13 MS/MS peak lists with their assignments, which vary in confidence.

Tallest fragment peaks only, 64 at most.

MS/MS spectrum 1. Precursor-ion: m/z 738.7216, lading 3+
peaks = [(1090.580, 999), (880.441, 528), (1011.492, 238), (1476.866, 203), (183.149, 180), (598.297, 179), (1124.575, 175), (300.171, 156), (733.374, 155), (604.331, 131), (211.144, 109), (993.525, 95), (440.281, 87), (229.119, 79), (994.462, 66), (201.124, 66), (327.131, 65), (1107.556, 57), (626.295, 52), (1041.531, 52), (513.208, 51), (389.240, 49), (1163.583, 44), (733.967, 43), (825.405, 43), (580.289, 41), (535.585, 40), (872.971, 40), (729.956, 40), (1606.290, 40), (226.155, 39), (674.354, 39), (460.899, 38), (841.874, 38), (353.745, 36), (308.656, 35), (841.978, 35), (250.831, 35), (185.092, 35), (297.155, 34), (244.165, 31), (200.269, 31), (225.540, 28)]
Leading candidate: LWLNPNDTGLPLFEGSALEK [0.90]
Fragment annotation:
183.149	int(LP-CO)
211.144	int(LP)
300.171	b2+
327.131	int(PND)
389.240	y3+
604.331	y6+
733.374	y7+
880.441	y8+
993.525	y9+
994.462	b9-NH3+
1011.492	b9+
1090.580	y10+
1107.556	b10-NH3+
1124.575	b10+

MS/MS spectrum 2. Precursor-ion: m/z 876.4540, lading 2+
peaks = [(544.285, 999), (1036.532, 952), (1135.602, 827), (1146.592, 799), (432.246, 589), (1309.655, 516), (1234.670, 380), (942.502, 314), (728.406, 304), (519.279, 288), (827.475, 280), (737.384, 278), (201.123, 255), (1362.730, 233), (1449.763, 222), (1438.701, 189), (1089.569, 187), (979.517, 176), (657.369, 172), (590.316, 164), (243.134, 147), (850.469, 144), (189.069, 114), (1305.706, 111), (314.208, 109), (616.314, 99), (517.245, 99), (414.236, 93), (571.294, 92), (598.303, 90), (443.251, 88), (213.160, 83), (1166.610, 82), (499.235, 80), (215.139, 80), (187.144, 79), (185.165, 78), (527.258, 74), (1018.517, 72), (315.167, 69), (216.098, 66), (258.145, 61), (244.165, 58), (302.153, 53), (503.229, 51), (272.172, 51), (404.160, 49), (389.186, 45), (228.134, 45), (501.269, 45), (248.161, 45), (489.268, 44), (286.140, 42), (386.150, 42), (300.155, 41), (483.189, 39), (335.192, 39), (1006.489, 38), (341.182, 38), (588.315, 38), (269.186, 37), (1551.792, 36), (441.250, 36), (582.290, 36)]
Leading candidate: SLLEYGFDVAIPSNAR [0.99]
Fragment annotation:
201.123	b2+
215.139	int(LE-CO)
243.134	int(LE)
286.140	int(DVA)
314.208	b3+
443.251	b4+
483.189	int(YGFD)
519.279	int(LLEY)
527.258	y5-NH3+
544.285	y5+
657.369	y6+
728.406	y7+
827.475	y8+
942.502	y9+
1006.489	b9-H2O+
1089.569	y10+
1146.592	y11+
1309.655	y12+
1438.701	y13+
1551.792	y14+

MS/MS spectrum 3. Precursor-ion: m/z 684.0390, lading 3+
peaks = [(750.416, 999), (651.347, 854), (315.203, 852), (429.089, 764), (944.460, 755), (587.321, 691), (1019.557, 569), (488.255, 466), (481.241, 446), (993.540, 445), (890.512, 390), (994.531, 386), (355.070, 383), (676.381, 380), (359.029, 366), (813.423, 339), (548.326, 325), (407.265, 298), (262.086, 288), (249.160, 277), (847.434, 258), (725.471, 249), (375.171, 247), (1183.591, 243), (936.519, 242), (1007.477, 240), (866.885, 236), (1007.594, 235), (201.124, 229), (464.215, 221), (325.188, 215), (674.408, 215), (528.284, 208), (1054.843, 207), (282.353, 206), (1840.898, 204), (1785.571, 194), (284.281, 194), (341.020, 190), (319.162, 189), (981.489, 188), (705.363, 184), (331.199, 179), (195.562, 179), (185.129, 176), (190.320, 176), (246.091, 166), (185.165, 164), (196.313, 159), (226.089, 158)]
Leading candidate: QVQGSYAIALETLQLLM(ox)R [0.90]
Fragment annotation:
548.326	y4+
676.381	y5+
725.471	y6-CH4SO+
847.434	b8+
890.512	y7+
1019.557	y8+

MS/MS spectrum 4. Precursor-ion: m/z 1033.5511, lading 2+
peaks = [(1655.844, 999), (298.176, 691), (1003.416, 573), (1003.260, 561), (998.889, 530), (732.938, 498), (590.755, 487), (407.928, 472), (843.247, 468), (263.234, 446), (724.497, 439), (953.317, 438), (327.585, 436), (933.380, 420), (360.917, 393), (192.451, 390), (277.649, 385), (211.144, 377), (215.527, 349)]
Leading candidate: SLPIPDFNDLLSNLPWPK [0.60]
Fragment annotation:
298.176	b3+
1655.844	y14+

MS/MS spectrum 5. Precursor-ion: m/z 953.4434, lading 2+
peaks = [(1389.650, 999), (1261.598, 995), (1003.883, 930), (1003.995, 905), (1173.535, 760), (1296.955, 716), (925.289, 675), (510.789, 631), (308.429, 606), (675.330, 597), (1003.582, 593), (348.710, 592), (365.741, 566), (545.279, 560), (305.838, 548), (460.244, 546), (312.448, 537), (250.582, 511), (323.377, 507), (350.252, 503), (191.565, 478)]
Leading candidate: SNSDLQAQTASQSQSPEK [0.60]
Fragment annotation:
460.244	y4+
675.330	y6+
1173.535	y11-NH3+
1261.598	y12+
1389.650	y13+

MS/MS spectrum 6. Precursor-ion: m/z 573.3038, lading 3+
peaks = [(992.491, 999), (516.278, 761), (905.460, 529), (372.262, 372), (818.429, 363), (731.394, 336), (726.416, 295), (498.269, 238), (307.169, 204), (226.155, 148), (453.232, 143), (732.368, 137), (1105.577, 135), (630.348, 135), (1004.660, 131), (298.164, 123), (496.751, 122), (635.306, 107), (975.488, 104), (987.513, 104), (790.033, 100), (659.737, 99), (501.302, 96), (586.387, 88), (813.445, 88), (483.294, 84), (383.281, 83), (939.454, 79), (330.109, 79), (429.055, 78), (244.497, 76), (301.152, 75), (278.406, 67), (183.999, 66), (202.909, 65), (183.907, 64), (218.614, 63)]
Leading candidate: KQTASPLSSSTEEPKK [0.99]
Fragment annotation:
226.155	int(PK)
298.164	b6-H2O++
301.152	int(QTA)
307.169	b6++
372.262	y3+
453.232	y8++
483.294	y4-H2O+
496.751	y9++
498.269	b5-H2O+
501.302	y4+
516.278	b5+
630.348	y5+
726.416	b7+
731.394	y6+
813.445	b8+
818.429	y7+
905.460	y8+
987.513	b10+
992.491	y9+
1105.577	y10+

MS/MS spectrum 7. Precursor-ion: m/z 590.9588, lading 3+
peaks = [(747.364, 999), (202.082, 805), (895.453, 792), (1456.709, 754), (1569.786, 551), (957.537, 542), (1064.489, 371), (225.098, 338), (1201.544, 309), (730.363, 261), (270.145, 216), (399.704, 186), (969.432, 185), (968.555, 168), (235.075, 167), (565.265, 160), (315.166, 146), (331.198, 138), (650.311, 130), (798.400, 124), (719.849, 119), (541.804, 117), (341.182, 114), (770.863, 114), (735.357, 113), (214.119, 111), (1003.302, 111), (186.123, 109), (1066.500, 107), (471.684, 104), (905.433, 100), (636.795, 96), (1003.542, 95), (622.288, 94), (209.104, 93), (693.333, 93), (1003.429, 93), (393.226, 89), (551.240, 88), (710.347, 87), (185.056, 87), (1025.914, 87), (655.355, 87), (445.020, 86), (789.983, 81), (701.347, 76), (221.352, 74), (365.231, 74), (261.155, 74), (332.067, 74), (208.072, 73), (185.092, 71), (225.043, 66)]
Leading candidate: SNIALAHSETPTSSNNK [0.99]
Fragment annotation:
185.056	b2-NH3+
202.082	b2+
209.104	int(AH)
225.098	int(HS)
261.155	y2+
315.166	b3+
393.226	int(ALAH)
636.795	y12++
650.311	y6+
693.333	y13++
719.849	y14-H2O++
747.364	y7+
1064.489	y10+
1201.544	y11+
1456.709	y14+
1569.786	y15+

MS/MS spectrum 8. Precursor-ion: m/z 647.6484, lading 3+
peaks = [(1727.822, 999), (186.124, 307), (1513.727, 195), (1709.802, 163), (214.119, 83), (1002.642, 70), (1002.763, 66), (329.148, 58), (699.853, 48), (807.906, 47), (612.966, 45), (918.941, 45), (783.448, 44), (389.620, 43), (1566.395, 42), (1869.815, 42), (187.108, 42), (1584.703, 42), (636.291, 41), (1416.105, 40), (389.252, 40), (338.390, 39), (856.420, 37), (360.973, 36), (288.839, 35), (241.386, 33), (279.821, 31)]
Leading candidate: NVDVDENDKEGSHINKK [0.90]
Fragment annotation:
186.124	a2+
214.119	b2+
329.148	b3+
389.252	y3+
699.853	y12++
783.448	y7+
1513.727	y13+
1709.802	y15-H2O+
1727.822	y15+

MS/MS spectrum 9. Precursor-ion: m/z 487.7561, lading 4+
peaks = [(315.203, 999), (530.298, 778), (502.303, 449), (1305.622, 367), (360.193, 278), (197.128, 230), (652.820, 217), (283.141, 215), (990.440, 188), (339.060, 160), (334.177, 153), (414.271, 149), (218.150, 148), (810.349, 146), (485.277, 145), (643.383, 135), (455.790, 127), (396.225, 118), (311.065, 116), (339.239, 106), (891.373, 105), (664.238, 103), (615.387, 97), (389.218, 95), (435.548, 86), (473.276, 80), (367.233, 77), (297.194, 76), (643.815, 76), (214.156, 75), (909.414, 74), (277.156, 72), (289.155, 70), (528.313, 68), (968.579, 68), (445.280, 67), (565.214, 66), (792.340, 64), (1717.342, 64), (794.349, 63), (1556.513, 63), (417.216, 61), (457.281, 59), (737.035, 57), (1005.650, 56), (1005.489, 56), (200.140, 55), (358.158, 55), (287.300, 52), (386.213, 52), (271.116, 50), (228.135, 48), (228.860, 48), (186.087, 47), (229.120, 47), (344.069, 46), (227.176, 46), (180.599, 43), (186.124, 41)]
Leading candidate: EIDYKDDVLDVILNQR [0.90]
Fragment annotation:
358.158	b3+
417.216	y3+
530.298	y4+
643.383	y5+
1305.622	b11+

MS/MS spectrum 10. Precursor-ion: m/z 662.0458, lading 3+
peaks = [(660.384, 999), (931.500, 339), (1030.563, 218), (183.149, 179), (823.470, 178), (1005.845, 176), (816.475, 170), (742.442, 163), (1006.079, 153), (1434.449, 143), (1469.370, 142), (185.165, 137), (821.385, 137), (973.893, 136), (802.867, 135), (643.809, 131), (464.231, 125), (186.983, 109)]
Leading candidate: QNTLLALSIVDGVPIFAGR [0.60]
Fragment annotation:
660.384	y6+
816.475	y8+
823.470	b8-H2O+
931.500	y9+
1030.563	y10+

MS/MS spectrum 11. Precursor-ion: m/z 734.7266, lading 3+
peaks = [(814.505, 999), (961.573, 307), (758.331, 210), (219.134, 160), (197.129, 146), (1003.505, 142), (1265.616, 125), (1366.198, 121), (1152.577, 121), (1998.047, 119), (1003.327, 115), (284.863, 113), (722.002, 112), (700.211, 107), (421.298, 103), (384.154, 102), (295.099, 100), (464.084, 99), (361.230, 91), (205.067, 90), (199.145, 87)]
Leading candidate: QASNLEDLQELFPVLASSLK [0.60]
Fragment annotation:
197.129	int(PV)
384.154	b4-NH3+
758.331	b7+
814.505	y8+
961.573	y9+

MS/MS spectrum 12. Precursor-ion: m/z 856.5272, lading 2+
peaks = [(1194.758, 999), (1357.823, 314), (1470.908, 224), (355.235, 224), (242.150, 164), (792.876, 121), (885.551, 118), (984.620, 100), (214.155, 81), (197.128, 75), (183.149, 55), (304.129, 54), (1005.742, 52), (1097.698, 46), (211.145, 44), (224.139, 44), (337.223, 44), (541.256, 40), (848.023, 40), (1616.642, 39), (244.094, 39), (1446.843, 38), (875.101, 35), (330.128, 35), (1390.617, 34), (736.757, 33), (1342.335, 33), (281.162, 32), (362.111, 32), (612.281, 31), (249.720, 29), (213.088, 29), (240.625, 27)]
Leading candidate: QLIYPLVQVTLGVIR [0.90]
Fragment annotation:
183.149	int(PL-CO)
211.145	int(PL)
214.155	a2+
224.139	b2-H2O+
242.150	b2+
337.223	b3-H2O+
355.235	b3+
848.023	precursor-NH3++
885.551	y8+
984.620	y9+
1097.698	y10+
1194.758	y11+
1357.823	y12+
1470.908	y13+

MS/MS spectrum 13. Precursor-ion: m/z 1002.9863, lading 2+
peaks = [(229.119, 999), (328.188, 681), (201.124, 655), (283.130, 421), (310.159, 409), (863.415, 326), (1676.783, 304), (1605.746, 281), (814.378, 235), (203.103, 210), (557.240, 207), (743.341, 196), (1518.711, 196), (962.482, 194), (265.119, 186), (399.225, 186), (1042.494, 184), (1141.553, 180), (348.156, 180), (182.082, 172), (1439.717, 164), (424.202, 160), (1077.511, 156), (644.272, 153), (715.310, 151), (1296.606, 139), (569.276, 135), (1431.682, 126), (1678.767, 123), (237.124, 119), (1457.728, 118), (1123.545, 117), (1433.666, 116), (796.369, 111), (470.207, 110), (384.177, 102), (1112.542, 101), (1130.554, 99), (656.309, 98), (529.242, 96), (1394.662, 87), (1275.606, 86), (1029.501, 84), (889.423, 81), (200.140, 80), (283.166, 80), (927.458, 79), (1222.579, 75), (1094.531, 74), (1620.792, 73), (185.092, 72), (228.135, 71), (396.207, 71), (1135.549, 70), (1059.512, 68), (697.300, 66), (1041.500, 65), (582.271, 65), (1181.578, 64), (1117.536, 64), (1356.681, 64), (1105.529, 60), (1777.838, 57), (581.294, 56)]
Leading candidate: NIVGSTHDEFSELSNSIR [0.90]
Fragment annotation:
200.140	a2+
228.135	b2+
889.423	y16++
1181.578	y10+
1296.606	y11+
1433.666	y12+
1678.767	y15+
1777.838	y16+

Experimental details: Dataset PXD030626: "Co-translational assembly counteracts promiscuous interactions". Taxonomy: Saccharomyces cerevisiae. Protease for the digest: trypsin. Measurements were performed with Orbitrap Fusion Lumos as the instrument. Fragment m/z values are singly charged equivalents where a charge could be assigned, and as recorded otherwise.